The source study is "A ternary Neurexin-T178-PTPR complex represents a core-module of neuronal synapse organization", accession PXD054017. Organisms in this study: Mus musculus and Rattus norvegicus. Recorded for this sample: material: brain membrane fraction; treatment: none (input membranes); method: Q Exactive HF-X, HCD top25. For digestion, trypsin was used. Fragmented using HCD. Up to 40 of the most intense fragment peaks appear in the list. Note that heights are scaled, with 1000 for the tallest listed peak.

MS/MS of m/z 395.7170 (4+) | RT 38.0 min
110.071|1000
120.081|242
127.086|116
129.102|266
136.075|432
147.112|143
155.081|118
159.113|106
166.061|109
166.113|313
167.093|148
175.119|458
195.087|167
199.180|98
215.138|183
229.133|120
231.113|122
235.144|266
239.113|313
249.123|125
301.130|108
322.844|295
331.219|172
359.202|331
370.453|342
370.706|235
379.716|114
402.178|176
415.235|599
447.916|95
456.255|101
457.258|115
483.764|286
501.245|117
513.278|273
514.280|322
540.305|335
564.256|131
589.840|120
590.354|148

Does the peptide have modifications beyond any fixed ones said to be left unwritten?
Negative.

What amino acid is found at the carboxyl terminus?
Arginine (R)

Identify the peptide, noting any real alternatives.
THYVLHAQAIDRR (99%)

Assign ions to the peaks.
175.119 y1, 331.219 y2, 166.113 y2(2+), 379.716 y6(2+), 415.235 y7(2+), 483.764 y8(2+), 322.844 y8(3+), 540.305 y9(2+), 589.840 y10(2+), 447.916 y11(3+), 370.453 y12(4+), 239.113 b2, 402.178 b3, 501.245 b4, 301.130 internal HY, 456.255 internal AIDR, 513.278 internal HYVL, 110.071 H immonium, 136.075 Y immonium, 370.706 y12(4+)+i